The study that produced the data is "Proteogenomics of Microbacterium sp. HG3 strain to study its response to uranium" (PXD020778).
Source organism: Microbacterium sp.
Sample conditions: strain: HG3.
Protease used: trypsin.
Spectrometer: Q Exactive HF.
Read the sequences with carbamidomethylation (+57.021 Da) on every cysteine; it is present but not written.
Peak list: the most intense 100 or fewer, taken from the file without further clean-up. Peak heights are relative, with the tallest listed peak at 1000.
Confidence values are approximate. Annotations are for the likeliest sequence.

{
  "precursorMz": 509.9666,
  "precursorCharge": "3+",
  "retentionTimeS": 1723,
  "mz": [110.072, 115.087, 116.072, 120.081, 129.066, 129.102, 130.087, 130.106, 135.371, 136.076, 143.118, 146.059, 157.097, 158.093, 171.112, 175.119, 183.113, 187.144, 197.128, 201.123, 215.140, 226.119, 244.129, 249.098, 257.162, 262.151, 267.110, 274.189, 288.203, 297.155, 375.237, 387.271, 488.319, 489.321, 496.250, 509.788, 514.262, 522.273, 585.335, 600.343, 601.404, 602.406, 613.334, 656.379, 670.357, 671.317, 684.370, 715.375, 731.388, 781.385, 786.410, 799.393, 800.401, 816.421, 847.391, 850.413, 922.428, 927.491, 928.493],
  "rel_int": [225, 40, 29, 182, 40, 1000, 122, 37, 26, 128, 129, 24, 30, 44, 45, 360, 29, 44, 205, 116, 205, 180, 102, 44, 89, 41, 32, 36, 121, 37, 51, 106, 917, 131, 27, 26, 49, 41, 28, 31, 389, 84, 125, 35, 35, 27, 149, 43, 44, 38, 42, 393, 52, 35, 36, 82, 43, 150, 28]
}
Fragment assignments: 143.118 -> int(VA-CO), 158.093 -> y1-NH3, 171.112 -> int(VA), 175.119 -> y1, 187.144 -> int(IT-CO), 197.128 -> int(IT-H2O), 201.123 -> a2, 215.140 -> int(IT), 244.129 -> int(DK), 257.162 -> y2-NH3, 274.189 -> y2, 387.271 -> y3, 488.319 -> y4, 489.321 -> y4 isotope, 496.250 -> b4-H2O, 514.262 -> b4, 585.335 -> a5, 601.404 -> y5, 602.406 -> y5 isotope, 613.334 -> b5, 684.370 -> b6, 781.385 -> b7-H2O, 799.393 -> b7, 800.401 -> b7 isotope, 927.491 -> b8, 928.493 -> b8 isotope
Match: EVREVADKITIVR
Match probability: 99%
Theoretical neutral mass: 1526.8780 Da | Error: -0.0 ppm | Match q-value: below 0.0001 | Measured neutral mass: 1526.878 Da | Stretches of unproven order: E1-E4